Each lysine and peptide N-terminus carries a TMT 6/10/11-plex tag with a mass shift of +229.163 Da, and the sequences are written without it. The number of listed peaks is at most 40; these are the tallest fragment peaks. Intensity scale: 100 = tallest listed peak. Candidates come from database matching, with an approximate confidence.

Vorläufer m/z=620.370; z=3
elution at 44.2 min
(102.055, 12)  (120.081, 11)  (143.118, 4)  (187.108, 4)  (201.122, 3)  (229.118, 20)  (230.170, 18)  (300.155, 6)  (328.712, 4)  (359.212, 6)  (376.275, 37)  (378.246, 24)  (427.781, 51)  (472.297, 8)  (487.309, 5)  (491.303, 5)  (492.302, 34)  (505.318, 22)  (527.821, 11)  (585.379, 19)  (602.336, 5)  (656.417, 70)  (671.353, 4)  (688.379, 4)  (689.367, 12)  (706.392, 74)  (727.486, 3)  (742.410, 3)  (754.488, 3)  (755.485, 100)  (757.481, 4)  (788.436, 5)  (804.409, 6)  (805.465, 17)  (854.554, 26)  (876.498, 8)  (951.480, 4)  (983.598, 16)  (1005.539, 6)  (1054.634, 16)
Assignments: 376.28 [y1 +K] | 505.32 [y2 +E] | 706.39 [y4 +SN] | 805.47 [y5 +V] | 876.50 [y6 +A] | 1005.54 [y7 +E] | 602.34 [y9^2+ +VV] | 359.21 [b1 +E] | 472.30 [b2 +I] | 585.38 [b3 +L] | 656.42 [b4 +A] | 755.49 [b5 +V] | 854.55 [b6 +V] | 983.60 [b7 +E] | 1054.63 [b8 +A] | 487.31 [y2-H2O] | 688.38 [y4-H2O] | 689.37 [y4-NH3] | 788.44 [y5-NH3] | 727.49 [a5] | 187.11 [internal VS] | 201.12 [internal VE-CO] | 229.12 [internal VE] | 300.16 [internal VEA] | 102.06 [imm(E)] | 230.17 [tag ion]
Best hit: EILAVVEAVSNEK
Conf.: almost certain
Elemental formula: C77[13C]8H145N17[15N]2O26
Calculated mass: 1858.0817 Da
Bonds covered: 11 of 12
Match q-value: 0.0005
Measured neutral mass: 1858.088 Da

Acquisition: Digestion of the proteins employed trypsin. Precursor fragmentation: HCD.